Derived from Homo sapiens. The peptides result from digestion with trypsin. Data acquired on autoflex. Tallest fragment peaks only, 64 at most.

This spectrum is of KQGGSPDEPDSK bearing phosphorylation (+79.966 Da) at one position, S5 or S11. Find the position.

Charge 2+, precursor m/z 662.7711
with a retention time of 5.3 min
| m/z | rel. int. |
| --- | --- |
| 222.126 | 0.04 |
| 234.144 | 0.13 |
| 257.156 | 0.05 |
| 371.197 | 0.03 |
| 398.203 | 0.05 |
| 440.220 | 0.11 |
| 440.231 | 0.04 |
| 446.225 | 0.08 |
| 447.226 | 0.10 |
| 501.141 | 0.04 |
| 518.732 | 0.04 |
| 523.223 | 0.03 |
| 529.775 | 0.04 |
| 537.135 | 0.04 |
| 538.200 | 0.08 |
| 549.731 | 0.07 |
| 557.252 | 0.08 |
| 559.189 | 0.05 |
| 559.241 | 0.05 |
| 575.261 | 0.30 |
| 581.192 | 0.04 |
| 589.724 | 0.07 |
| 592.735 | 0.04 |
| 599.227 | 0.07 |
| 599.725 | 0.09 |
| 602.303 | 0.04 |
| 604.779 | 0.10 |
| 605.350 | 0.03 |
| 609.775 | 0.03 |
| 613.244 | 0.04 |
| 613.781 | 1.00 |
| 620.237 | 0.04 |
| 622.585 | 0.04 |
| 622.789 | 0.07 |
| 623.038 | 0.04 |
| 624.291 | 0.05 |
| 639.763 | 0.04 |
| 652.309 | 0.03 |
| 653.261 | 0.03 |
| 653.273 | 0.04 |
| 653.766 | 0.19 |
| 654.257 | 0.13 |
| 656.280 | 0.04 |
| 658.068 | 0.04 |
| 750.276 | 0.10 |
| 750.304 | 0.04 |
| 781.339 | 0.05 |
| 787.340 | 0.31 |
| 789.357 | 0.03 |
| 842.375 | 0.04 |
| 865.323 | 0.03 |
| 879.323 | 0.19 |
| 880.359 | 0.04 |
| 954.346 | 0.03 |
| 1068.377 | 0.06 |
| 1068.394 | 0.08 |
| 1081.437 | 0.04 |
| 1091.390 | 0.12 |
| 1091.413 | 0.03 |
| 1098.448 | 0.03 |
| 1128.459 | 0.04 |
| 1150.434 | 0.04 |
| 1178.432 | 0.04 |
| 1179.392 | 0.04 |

Localized to S5: KQGGS[+79.9663]PDEPDSK. The assignment to S5 agrees with y5 at 575.261, y7 at 787.340 and b8 at 879.323, while the assignment to S11 does not.

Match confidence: 0.99
Fragment matches: 234.144 y2; 446.225 y4; 575.261 y5; 787.340 y7; 954.346 y8; 1068.394 y10; 257.156 b2; 371.197 b4; 538.200 b5; 750.276 b7; 879.323 b8; 1091.413 b10; 1178.432 b11; 589.724 b11(2+); 557.252 y5-H2O; 549.731 y11-H3PO4(2+); 440.220 b5-H3PO4; 652.309 b7-H3PO4; 781.339 b8-H3PO4; 1150.434 a11; 613.781 p-H3PO4(2+); 653.766 p-H2O(2+); 654.257 p-NH3(2+)